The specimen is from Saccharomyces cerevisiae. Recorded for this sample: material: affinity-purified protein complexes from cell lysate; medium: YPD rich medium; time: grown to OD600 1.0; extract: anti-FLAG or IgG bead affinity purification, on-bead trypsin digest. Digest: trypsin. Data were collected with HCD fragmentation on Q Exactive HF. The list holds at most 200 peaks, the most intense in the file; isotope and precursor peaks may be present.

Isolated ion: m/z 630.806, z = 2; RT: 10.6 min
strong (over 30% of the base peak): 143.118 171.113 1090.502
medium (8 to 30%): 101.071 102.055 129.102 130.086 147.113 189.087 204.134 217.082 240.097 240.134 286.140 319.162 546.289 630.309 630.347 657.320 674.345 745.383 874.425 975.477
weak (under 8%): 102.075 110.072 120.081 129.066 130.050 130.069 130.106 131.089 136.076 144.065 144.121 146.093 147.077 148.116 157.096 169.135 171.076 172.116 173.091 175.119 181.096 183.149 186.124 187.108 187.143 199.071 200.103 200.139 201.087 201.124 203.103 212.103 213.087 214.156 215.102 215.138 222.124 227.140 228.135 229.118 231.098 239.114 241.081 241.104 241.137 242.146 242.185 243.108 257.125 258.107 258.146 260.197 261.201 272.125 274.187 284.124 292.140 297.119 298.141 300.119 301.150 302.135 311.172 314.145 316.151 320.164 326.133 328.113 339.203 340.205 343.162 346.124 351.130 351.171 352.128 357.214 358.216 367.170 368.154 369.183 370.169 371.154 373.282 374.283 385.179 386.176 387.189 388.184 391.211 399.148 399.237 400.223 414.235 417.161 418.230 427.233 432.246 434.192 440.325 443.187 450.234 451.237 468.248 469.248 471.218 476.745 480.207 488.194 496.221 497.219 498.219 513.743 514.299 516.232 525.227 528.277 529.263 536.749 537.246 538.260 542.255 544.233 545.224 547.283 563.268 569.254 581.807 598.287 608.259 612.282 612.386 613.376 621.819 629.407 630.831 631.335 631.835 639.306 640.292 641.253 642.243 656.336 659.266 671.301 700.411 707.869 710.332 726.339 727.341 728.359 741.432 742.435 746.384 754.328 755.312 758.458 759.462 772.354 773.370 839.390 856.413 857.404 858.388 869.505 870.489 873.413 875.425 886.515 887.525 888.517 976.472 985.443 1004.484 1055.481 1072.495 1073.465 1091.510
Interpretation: AVDTEAQNIDGK - firm
Mods: none
Monoisotopic mass: 1259.5994 Da
Explained intensity: 64%
Bonds covered: 10 of 11
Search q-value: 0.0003
Observed mass: 1259.597 Da
Ions assigned:
147.11: y1
204.13: y2
319.16: y3
432.25: y4
546.29: y5
674.35: y6
745.38: y7
874.43: y8
975.48: y9
1090.50: y10
171.11: b2
286.14: b3
387.19: b4
516.23: b5
129.10: y1-H2O
130.09: y1-NH3
186.12: y2-H2O
187.11: y2-NH3
301.15: y3-H2O
302.14: y3-NH3
414.24: y4-H2O
528.28: y5-H2O
529.26: y5-NH3
656.34: y6-H2O
657.32: y6-NH3
728.36: y7-NH3
856.41: y8-H2O
857.40: y8-NH3
1072.50: y10-H2O
1073.47: y10-NH3
536.75: y10-H2O++
498.22: b5-H2O
569.25: b6-H2O
143.12: a2
258.15: a3
173.09: internal EA-CO
189.09: internal DT-CO
199.07: internal DT-H2O
200.10: internal AQ
200.14: internal NI-CO
201.09: internal EA
201.12: internal ID-CO
203.10: internal TE-CO
213.09: internal TE-H2O
215.10: internal VD
217.08: internal DT
228.14: internal NI
229.12: internal ID
231.10: internal TE
243.11: internal QN
298.14: internal VDT-H2O
314.15: internal AQN
316.15: internal VDT
328.11: internal DTE-H2O
343.16: internal NID
346.12: internal DTE
417.16: internal DTEA
427.23: internal AQNI
443.19: internal EAQN
471.22: internal QNID
101.07: immonium Q
102.06: immonium E
102.08: immonium Q isotope
131.09: y1-NH3 isotope
144.12: a2 isotope
148.12: y1 isotope
172.12: b2 isotope
320.16: y3 isotope
537.25: y10-H2O++ isotope
746.38: y7 isotope
875.43: y8 isotope
976.47: y9 isotope
1091.51: y10 isotope